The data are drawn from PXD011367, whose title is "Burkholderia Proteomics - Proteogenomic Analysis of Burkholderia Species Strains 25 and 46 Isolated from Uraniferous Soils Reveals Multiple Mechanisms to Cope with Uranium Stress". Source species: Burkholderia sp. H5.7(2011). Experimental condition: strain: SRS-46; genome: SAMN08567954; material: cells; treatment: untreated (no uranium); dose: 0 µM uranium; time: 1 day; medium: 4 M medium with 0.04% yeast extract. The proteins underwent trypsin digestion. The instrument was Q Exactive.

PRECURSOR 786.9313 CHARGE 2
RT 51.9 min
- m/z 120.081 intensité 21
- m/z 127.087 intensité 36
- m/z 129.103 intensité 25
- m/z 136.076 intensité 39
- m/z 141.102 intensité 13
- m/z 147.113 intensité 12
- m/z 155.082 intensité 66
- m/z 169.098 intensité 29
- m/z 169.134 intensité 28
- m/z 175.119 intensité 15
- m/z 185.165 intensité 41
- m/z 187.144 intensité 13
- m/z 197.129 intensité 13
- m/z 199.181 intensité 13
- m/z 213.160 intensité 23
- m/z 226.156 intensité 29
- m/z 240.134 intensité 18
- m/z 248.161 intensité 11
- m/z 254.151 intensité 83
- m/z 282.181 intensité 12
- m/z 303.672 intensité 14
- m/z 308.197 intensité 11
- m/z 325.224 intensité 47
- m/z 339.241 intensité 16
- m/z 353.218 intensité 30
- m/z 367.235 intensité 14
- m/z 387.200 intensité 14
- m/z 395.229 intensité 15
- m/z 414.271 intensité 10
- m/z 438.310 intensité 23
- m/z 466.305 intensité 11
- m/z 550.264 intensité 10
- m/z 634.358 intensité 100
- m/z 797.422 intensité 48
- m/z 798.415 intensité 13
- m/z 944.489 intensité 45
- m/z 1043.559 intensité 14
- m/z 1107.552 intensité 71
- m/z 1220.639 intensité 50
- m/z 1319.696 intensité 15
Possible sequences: {"GPVVLYFYPAAFTK": "99%"}
Elemental formula: C80H113N15O18; Calculated monoisotopic mass: 1571.8388 Da; Error: +5.9 ppm; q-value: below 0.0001; Measured neutral mass: 1571.848 Da
Fragment annotation: 634.358 (y6), 254.151 (b3), 1107.552 (y9), 155.082 (b2), 1220.639 (y10), 797.422 (y7), 325.224 (a4), 944.489 (y8), 185.165 (internal-VL-CO), 136.076 (immonium Y), 127.087 (a2), 353.218 (b4), 226.156 (a3), 169.098 (internal-PA), 169.134 (internal-PV-CO), 129.103 (y1-H2O), 438.310 (a5), 213.160 (internal-VL), 120.081 (immonium F), 240.134 (internal-PAA), 395.229 (y3), 1319.696 (y11), 141.102 (internal-PA-CO), 197.129 (internal-PV), 147.113 (y1), 248.161 (y2), 466.305 (b5)